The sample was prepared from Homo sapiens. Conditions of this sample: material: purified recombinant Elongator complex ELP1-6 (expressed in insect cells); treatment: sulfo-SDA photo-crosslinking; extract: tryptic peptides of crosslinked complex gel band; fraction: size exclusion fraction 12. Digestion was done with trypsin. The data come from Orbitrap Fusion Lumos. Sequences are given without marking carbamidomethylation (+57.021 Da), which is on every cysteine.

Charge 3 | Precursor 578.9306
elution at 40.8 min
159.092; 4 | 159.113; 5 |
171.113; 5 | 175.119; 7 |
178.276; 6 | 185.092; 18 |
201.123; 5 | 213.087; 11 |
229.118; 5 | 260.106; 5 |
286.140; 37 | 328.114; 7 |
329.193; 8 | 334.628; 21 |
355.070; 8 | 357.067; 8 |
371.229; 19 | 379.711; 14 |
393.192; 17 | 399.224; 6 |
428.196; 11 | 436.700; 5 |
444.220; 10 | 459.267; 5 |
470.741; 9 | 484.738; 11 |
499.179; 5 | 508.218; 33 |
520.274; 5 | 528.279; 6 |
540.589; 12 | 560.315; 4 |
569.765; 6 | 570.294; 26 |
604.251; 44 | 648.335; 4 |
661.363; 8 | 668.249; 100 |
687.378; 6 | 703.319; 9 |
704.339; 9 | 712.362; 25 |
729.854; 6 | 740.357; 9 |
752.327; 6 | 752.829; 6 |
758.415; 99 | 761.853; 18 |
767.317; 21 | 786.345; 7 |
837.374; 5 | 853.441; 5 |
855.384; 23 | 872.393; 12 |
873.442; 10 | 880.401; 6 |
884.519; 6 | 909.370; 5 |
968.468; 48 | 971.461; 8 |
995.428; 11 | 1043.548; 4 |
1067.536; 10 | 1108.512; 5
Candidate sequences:
1. DPDGNKIDLVCDAM(+15.99)R, almost certain
Chemical formula: C69H115N21O27S2 | Precursor error: -0.7 ppm | Intensity explained: 59% | Bond coverage: 12 of 14 | Source protein: Elongator complex protein 1 (ELP1, O95163) | Precursor neutral mass: 1733.770 Da | Residues the ladder does not order: G4-N5, A13-M14
Identified fragments:
668.25: y5
968.47: b9
604.25: y5-CH4SO
508.22: y4
712.36: a7
855.38: b8
334.63: y5++
767.32: y6
185.09: a2
761.85: y13++
393.19: y3
540.59: y14+++
213.09: b2
428.20: b8++
484.74: b9++
995.43: y8
444.22: y4-CH4SO
1067.54: b10
704.34: y12++
703.32: y6-CH4SO
740.36: b7
329.19: y3-CH4SO
328.11: b3
175.12: y1
729.85: y13-CH4SO++
880.40: y7
201.12: int(ID-CO)
837.37: b8-H2O
229.12: int(ID)
260.11: int(VC)
499.18: b5
1108.51: y9